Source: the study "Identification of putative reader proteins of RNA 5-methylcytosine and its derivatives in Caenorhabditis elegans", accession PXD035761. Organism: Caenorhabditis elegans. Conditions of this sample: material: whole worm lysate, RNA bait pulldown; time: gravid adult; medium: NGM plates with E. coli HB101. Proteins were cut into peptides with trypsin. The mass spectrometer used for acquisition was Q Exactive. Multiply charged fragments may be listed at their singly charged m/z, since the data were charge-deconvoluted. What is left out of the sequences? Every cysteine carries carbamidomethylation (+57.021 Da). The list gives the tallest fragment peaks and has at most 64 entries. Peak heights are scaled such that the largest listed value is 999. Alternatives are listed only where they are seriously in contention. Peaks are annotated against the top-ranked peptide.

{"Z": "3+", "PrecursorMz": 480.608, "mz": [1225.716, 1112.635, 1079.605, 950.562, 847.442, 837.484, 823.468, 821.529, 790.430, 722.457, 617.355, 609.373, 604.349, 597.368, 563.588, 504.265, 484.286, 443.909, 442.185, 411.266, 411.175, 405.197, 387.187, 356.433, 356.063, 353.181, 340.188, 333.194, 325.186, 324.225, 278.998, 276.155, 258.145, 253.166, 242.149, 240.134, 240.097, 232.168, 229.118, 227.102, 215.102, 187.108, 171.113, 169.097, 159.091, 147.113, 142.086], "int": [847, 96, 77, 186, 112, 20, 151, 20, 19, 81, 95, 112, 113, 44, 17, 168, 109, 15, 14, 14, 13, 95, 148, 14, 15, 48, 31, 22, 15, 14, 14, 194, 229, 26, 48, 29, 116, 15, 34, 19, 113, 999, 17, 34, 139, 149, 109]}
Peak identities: [(147.11, "y1 +K"), (276.16, "y2 +E"), (405.20, "y3 +E"), (504.27, "y4 +V"), (617.36, "y5 +I"), (1112.64, "y9"), (1225.72, "y10 +L"), (215.10, "b2 +DV"), (484.29, "b4 +LR"), (597.37, "b5 +L"), (823.47, "b7 +PE"), (258.15, "y2-H2O"), (387.19, "y3-H2O"), (604.35, "y10-H2O 2+"), (187.11, "a2"), (227.10, "int. PE"), (229.12, "int. VE"), (340.19, "int. LPE")]
Hits:
- DVLRLPEIVEEK, confident
Chemical formula: C64H110N16O21; Monoisotopic mass: 1438.8031 Da; Cleavages seen: 9 of 11; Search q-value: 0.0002; Observed mass: 1438.802 Da